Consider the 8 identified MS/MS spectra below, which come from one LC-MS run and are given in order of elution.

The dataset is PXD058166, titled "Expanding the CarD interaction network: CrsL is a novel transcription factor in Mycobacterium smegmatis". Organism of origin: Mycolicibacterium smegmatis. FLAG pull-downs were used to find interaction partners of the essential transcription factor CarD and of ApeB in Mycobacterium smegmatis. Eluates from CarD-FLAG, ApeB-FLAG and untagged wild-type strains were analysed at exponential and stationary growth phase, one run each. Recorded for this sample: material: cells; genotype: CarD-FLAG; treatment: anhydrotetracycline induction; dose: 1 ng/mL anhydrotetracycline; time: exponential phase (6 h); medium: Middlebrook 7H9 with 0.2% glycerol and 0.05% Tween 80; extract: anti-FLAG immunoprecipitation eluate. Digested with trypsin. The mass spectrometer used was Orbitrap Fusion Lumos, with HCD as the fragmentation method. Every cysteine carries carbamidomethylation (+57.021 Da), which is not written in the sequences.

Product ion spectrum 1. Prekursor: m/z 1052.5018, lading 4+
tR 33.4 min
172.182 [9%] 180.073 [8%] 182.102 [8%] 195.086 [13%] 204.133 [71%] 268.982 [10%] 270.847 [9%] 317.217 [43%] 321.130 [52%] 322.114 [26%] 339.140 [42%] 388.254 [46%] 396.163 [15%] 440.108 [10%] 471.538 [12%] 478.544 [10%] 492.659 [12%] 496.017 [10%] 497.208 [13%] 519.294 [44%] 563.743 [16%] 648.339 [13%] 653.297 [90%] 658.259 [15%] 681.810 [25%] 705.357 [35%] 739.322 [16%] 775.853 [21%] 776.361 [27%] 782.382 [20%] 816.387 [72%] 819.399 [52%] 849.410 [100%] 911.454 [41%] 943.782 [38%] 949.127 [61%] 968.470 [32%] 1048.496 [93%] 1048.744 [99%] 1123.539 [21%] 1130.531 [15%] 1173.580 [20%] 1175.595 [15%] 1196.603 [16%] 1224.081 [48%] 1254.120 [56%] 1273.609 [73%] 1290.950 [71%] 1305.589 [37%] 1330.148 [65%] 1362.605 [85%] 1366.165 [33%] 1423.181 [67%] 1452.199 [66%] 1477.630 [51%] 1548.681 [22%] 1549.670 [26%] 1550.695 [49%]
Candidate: SNHGTCANQRPIVDAGQRVEAGQVIADGPCTQNGEMALGK, 0.90
Elemental formula: C170H280N58O61S3; Backbone bonds with an ion: 19 of 39; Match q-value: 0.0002; Protein match: DNA-directed RNA polymerase subunit beta (rpoB, P60281); Protein's organism: Mycolicibacterium smegmatis; Measured neutral mass: 4205.978 Da; Stretches of unproven order: S1-H3, C6-R10, P11-D14, A15-Q23, P29-C30, T31-Q32, G39-K40
Ions assigned: {"204.133": "y(2)+", "317.217": "y(3)+", "388.254": "y(4)+", "519.294": "y(5)+", "648.339": "y(6)+", "705.357": "y(7)+", "819.399": "y(8)+", "1048.496": "y(10)+", "1305.589": "y(12)+", "653.297": "y(12)++", "1362.605": "y(13)+", "681.810": "y(13)++", "1477.630": "y(14)+", "739.322": "y(14)++", "1548.681": "y(15)+", "339.140": "b(3)+", "396.163": "b(4)+", "497.208": "b(5)+", "563.743": "b(10)++", "1550.695": "b(14)+", "775.853": "b(14)++", "1224.081": "b(23)++", "816.387": "b(23)+++", "1273.609": "b(24)++", "849.410": "b(24)+++", "1330.148": "b(25)++", "1423.181": "b(27)++", "949.127": "b(27)+++", "321.130": "b(3)-H2O+", "322.114": "b(3)-NH3+", "195.086": "int HG", "658.259": "int PCTQNG", "776.361": "b(14)++ iso1"}

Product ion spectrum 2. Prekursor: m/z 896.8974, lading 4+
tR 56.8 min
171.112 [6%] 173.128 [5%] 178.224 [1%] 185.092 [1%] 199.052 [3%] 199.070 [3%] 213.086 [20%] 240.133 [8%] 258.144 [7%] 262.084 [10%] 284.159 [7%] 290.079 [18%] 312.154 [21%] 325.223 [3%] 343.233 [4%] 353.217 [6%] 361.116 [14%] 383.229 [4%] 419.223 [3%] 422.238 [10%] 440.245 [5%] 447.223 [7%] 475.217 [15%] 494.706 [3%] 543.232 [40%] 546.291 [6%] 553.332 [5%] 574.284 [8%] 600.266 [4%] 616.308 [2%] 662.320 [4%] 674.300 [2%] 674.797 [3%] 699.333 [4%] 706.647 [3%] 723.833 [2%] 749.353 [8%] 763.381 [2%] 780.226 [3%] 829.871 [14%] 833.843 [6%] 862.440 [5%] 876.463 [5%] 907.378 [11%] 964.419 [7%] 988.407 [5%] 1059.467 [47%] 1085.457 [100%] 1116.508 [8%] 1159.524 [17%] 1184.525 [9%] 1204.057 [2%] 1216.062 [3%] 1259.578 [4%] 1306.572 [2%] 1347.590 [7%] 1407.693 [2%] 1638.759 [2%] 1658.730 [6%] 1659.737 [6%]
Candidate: CEACSGDGTIKIEMNFLPDVYVPCEVCHGAR, 0.90
Elemental formula: C150H234N42O50S5; Backbone bonds with an ion: 13 of 30; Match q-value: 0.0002; Protein match: UvrABC system protein A (uvrA, A0QYW4); Protein's organism: Mycolicibacterium smegmatis; Measured neutral mass: 3583.560 Da; Stretches of unproven order: C1-E2, C4-D7, G8-N15, P18-D19, C24-E25, C27-R31
Ions assigned: {"600.266": "y(5)+", "699.333": "y(6)+", "988.407": "y(8)+", "494.706": "y(8)++", "1085.457": "y(9)+", "543.232": "y(9)++", "1184.525": "y(10)+", "1347.590": "y(11)+", "674.300": "y(11)++", "723.833": "y(12)++", "1658.730": "y(14)+", "829.871": "y(14)++", "290.079": "b(2)+", "361.116": "b(3)+", "780.226": "b(7)+", "833.843": "b(15)++", "907.378": "b(16)++", "262.084": "a(2)+", "185.092": "int PD-CO", "213.086": "int PD", "312.154": "int PDV", "325.223": "int TIK-H2O", "343.233": "int TIK", "475.217": "int PDVY", "574.284": "int PDVYV", "674.797": "y(11)++ iso1", "1659.737": "y(14)+ iso1"}

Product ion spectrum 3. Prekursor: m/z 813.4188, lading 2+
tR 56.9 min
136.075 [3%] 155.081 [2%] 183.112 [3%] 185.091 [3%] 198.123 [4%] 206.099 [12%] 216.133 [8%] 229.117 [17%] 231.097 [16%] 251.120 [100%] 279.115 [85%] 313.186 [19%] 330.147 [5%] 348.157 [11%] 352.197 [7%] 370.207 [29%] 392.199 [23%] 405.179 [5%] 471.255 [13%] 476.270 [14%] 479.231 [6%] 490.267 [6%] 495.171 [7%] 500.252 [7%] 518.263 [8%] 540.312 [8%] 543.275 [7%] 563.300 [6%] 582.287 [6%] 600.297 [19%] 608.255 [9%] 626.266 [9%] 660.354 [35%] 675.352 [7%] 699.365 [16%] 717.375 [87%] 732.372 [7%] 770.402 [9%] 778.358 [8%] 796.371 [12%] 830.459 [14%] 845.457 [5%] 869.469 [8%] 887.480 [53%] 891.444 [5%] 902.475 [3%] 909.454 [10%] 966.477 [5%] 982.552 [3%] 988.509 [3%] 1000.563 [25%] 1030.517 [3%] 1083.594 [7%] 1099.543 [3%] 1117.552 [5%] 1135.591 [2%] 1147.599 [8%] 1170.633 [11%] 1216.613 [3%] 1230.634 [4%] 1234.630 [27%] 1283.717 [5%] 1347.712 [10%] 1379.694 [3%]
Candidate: MFLSM(ox)LGIGPSKTEV, 0.99
Elemental formula: C72H120N16O22S2; Backbone bonds with an ion: 11 of 14; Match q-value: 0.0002; Protein match: Uncharacterized protein (MSMEI_5730, I7GFU6); Protein's organism: Mycolicibacterium smegmatis; Measured neutral mass: 1624.823 Da; Stretches of unproven order: M1-F2, K12-T13, E14-V15
Ions assigned: {"476.270": "y(4)+", "563.300": "y(5)+", "660.354": "y(6)+", "717.375": "y(7)+", "830.459": "y(8)+", "887.480": "y(9)+", "1000.563": "y(10)+", "1147.599": "y(11)+", "1234.630": "y(12)+", "1347.712": "y(13)+", "279.115": "b(2)+", "392.199": "b(3)+", "479.231": "b(4)+", "626.266": "b(5)+", "796.371": "b(7)+", "909.454": "b(8)+", "966.477": "b(9)+", "1379.694": "b(13)+", "229.117": "y(2)-H2O+", "699.365": "y(7)-H2O+", "869.469": "y(9)-H2O+", "982.552": "y(10)-H2O+", "1083.594": "y(11)-CH4SO+", "1170.633": "y(12)-CH4SO+", "1216.613": "y(12)-H2O+", "1283.717": "y(13)-CH4SO+", "608.255": "b(5)-H2O+", "675.352": "b(6)-CH4SO+", "732.372": "b(7)-CH4SO+", "778.358": "b(7)-H2O+", "845.457": "b(8)-CH4SO+", "891.444": "b(8)-H2O+", "902.475": "b(9)-CH4SO+", "251.120": "a(2)+", "155.081": "int GP", "185.091": "int PS", "198.123": "int SK-H2O", "216.133": "int SK", "231.097": "int TE", "313.186": "int PSK", "330.147": "int LSM(ox)-H2O", "348.157": "int LSM(ox)", "370.207": "int GPSK", "405.179": "int SM(ox)LG", "543.275": "int PSKTE"}

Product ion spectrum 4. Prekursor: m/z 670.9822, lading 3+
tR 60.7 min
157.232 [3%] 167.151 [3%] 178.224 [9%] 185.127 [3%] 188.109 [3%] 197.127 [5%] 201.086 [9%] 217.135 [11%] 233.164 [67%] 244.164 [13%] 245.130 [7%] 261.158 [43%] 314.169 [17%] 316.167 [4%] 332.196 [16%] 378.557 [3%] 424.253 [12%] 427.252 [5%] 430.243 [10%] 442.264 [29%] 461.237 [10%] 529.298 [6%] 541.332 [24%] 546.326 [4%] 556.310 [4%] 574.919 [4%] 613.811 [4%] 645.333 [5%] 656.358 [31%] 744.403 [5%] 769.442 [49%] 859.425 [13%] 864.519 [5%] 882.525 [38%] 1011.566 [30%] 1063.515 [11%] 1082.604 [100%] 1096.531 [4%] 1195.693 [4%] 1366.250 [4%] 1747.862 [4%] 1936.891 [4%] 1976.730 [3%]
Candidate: MLAGLGEEM(ox)GFDVNTPWK, 0.90
Elemental formula: C89H135N21O28S2; Backbone bonds with an ion: 7 of 17; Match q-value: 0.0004; Protein match: UvrABC system protein A (uvrA, A0QYW4); Protein's organism: Mycolicibacterium smegmatis; Measured neutral mass: 2009.925 Da; Stretches of unproven order: M1-L2, G4-M9, G10-F11, N14-T15, P16-K18
Ions assigned: {"430.243": "y(3)+", "645.333": "y(5)+", "744.403": "y(6)+", "859.425": "y(7)+", "1063.515": "y(9)+", "245.130": "b(2)+", "316.167": "b(3)+", "217.135": "a(2)+"}
Probably mixed in: FLAELLDVPTPK [z=2] - y(2)+ 244.164, b(2)+ 261.158, b(3)+ 332.196, y(4)+ 442.264, b(4)+ 461.237, y(5)+ 541.332, y(6)+ 656.358, y(7)+ 769.442, y(8)+ 882.525, y(9)+ 1011.566, y(10)+ 1082.604, y(11)+ 1195.693

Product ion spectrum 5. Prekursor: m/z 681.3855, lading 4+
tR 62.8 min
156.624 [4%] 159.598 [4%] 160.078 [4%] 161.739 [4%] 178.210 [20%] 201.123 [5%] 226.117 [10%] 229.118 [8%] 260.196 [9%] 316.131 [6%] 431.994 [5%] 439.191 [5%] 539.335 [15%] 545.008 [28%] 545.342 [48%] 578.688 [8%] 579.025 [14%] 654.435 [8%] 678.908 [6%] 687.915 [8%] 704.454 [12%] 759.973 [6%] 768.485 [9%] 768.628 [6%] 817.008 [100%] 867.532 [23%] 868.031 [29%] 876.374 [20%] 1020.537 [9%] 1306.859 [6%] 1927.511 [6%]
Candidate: MTTQDVEAITPQTLINIRPVVAAIK, 0.90
Elemental formula: C120H208N32O37S; Backbone bonds with an ion: 7 of 24; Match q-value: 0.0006; Protein match: DNA-directed RNA polymerase subunit beta (rpoB, P60281); Protein's organism: Mycolicibacterium smegmatis; Measured neutral mass: 2721.513 Da; Stretches of unproven order: M1-A8, L14-A23, I24-K25
Ions assigned: {"260.196": "y(2)+", "1306.859": "y(12)+", "704.454": "y(13)++", "768.485": "y(14)++", "817.008": "y(15)++", "545.008": "y(15)+++", "867.532": "y(16)++", "578.688": "y(16)+++", "876.374": "b(8)+", "759.973": "y(14)-NH3++", "316.131": "b(3)-H2O+", "201.123": "int VE-CO", "226.117": "int PQ", "229.118": "int VE", "545.342": "y(15)+++ iso1", "579.025": "y(16)+++ iso1", "868.031": "y(16)++ iso1"}

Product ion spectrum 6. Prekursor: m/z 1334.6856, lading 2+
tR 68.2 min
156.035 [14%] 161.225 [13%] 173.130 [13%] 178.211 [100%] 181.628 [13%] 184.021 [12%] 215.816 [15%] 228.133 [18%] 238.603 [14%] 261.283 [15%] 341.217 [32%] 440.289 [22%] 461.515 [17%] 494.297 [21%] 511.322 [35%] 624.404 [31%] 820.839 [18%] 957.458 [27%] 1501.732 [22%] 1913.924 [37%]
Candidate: NLLVAIMPWEGHNYEDAIILSNR, 0.90
Elemental formula: C120H186N32O35S; Backbone bonds with an ion: 7 of 22; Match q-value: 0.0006; Protein match: DNA-directed RNA polymerase subunit beta (rpoB, P60281); Protein's organism: Mycolicibacterium smegmatis; Measured neutral mass: 2667.357 Da; Stretches of unproven order: N1-L2, P8-E10, G11-R23
Ions assigned: {"1501.732": "y(13)+", "1913.924": "y(16)+", "957.458": "y(16)++", "228.133": "b(2)+", "341.217": "b(3)+", "440.289": "b(4)+", "511.322": "b(5)+", "624.404": "b(6)+", "494.297": "b(5)-NH3+"}

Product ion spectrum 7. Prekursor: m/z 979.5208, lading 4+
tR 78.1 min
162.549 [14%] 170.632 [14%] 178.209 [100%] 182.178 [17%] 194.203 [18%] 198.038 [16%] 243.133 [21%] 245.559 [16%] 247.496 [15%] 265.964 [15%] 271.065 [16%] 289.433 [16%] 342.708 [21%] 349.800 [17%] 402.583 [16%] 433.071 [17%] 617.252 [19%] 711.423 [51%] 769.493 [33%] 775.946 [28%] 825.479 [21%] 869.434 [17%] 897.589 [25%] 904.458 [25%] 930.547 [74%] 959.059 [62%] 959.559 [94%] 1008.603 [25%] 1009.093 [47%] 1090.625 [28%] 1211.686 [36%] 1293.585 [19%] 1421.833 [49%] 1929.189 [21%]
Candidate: QINDYYNQLGDGILEYVGPLVEPGLQEKPLSIALR, 0.90
Elemental formula: C178H280N44O55; Backbone bonds with an ion: 8 of 34; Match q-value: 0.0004; Protein match: DNA-directed RNA polymerase subunit omega (rpoZ, A0QWT1); Protein's organism: Mycolicibacterium smegmatis; Measured neutral mass: 3914.054 Da; Stretches of unproven order: Q1-Y16, P19-L20, P23-E27, P29-R35
Ions assigned: {"769.493": "y(7)+", "897.589": "y(8)+", "1421.833": "y(13)+", "711.423": "y(13)++", "775.946": "y(14)++", "825.479": "y(15)++", "930.547": "y(17)++", "959.059": "y(18)++", "1008.603": "y(19)++", "617.252": "b(5)-NH3+", "243.133": "int LE", "959.559": "y(18)++ iso1"}

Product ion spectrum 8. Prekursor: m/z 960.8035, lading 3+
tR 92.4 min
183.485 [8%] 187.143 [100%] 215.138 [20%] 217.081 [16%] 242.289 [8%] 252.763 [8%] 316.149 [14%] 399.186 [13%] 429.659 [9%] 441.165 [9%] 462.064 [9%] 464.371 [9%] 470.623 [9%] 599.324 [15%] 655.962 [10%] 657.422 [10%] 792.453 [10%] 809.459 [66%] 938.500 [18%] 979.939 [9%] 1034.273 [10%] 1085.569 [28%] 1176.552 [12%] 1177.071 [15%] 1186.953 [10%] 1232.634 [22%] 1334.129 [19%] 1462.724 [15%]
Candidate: TISEVLDMSIEEATEFFEPISSIHR, 0.90
Elemental formula: C127H198N30O44S; Backbone bonds with an ion: 7 of 24; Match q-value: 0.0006; Protein match: UvrABC system protein A (uvrA, A0QYW4); Protein's organism: Mycolicibacterium smegmatis; Measured neutral mass: 2879.389 Da; Stretches of unproven order: T1-I2, S3-A13, T14-E15, P19-I20, S21-R25
Ions assigned: {"599.324": "y(5)+", "809.459": "y(7)+", "938.500": "y(8)+", "1085.569": "y(9)+", "1232.634": "y(10)+", "1462.724": "y(12)+", "215.138": "b(2)+", "187.143": "a(2)+", "217.081": "int SE", "316.149": "int SEV"}